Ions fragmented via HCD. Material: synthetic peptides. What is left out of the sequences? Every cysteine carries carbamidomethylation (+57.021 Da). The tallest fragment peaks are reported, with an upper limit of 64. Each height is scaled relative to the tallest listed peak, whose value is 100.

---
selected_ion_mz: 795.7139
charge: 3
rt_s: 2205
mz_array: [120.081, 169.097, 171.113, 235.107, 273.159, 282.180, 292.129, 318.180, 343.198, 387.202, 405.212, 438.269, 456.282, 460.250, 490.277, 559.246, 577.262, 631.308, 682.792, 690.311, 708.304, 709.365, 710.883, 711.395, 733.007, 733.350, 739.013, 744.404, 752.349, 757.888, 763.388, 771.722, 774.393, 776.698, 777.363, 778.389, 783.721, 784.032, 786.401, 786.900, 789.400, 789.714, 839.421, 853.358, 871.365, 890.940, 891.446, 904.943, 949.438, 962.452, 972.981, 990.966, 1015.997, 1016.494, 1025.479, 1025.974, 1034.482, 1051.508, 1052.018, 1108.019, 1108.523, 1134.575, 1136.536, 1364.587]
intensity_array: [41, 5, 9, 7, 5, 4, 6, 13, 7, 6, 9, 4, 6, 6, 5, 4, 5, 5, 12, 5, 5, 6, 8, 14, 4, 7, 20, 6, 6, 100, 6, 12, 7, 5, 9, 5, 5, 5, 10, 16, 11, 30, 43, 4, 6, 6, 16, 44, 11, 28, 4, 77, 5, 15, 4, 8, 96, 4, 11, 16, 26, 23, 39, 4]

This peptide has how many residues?
21 residues in total.

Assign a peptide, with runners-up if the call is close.
LGFSGDMYPRPEQYGQVTSPR (confident, 99%)

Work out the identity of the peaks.
immonium F 120.081
b2 171.113
int(FS) 235.107
int(QY) 292.129
b3 318.180
b4-H2O 387.202
b4 405.212
y4 460.250
b6-H2O 559.246
b6 577.262
y11 2+ 631.308
b7 708.304
y12 2+ 709.365
y19 3+ 739.013
y7 744.404
y13 2+ 757.888
prec-H2O 3+ 789.714
y14 2+ 839.421
b8-H2O 853.358
b8 871.365
y15 2+ 904.943
y16 2+ 962.452
y17 2+ 990.966
y18-H2O 2+ 1025.479
y18-NH3 2+ 1025.974
y18 2+ 1034.482
y19 2+ 1108.019
y19 2+ M+1 1108.523
y20 2+ 1136.536